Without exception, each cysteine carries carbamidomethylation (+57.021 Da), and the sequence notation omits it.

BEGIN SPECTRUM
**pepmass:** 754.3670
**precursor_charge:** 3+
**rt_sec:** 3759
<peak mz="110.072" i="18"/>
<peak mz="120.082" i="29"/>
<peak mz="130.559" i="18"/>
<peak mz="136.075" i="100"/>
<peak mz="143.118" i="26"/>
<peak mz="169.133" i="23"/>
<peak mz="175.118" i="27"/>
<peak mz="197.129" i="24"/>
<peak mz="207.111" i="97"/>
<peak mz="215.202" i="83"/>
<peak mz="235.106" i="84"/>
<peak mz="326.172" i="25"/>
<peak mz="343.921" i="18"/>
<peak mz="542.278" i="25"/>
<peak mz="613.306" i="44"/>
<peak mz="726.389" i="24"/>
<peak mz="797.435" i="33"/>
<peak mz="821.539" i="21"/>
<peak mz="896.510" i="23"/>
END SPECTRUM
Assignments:
mz,ion
110.072,immonium H
120.082,immonium F
136.075,immonium Y
207.111,a2
235.106,b2
542.278,y4
613.306,y5
726.389,y6
797.435,y7
896.510,y8
Proposed peptide: YAVNNSFGFGGHNVALAFGRY (prob. 90%)
Modified residues: none
Precursor error: -1.0 ppm
Cleavages seen: 6 of 20
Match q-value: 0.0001
Species: Mycobacterium tuberculosis
Neutral mass: 2260.079 Da
Order not fixed by the main ion series: Y1-A2, V3-N13, F18-Y21

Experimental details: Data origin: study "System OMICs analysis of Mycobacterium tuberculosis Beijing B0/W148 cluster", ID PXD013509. Source species: Mycobacterium tuberculosis. The sample: material: cells; medium: Middlebrook 7H9 with OADC; extract: whole-cell lysate, in-gel trypsin digest. Protein digestion was performed with trypsin. Data acquired on Q Exactive.